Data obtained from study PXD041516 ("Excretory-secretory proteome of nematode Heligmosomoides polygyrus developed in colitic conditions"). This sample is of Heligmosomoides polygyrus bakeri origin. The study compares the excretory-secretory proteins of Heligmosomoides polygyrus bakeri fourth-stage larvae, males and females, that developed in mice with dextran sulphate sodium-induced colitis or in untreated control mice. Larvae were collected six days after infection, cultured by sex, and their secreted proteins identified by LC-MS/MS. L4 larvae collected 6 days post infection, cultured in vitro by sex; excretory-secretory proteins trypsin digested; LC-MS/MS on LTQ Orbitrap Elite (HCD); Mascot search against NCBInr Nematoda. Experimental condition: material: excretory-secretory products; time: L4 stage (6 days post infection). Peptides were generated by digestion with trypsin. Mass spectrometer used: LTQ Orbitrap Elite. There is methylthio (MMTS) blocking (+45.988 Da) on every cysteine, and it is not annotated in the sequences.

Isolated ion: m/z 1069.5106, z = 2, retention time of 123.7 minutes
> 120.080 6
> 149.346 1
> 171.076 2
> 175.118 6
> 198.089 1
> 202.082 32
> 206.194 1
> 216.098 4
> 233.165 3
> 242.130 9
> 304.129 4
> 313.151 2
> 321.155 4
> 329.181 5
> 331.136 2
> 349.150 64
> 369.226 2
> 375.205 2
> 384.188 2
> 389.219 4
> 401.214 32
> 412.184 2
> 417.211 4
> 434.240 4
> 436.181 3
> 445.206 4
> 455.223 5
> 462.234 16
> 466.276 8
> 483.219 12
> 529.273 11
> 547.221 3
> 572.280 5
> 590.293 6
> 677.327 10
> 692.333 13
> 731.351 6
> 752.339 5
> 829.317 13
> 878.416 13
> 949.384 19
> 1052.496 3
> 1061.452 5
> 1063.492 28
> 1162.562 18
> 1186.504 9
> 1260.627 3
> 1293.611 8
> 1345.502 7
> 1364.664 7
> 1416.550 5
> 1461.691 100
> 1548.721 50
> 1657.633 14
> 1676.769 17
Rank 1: SNFLQSPAMVNAWYQPER
Probability correct: 0.99
Runners-up: none in contention
Elemental formula: C96H140N26O28S; Monoisotopic mass: 2137.0051 Da; Precursor error: +0.7 ppm; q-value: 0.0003; Precursor neutral mass: 2137.007 Da; Residues whose order the peaks leave open: S1-N2, P7-A8, N11-A12, P16-E17
Peaks accounted for:
175.12 y1
401.21 y3
529.27 y4
692.33 y5
878.42 y6
1063.49 y8
1162.56 y9
1293.61 y10
1461.69 y12
731.35 y12^2
1548.72 y13
1676.77 y14
202.08 b2
349.15 b3
462.23 b4
590.29 b5
677.33 b6
384.19 y3-NH3
331.14 b3-H2O
445.21 b4-NH3
572.28 b5-H2O
321.16 a3
434.24 a4
198.09 internal-QS-H2O
216.10 internal-QS
313.15 internal-QSP
329.18 internal-LQS
375.21 internal-NFL
389.22 internal-FLQ
120.08 Imm-F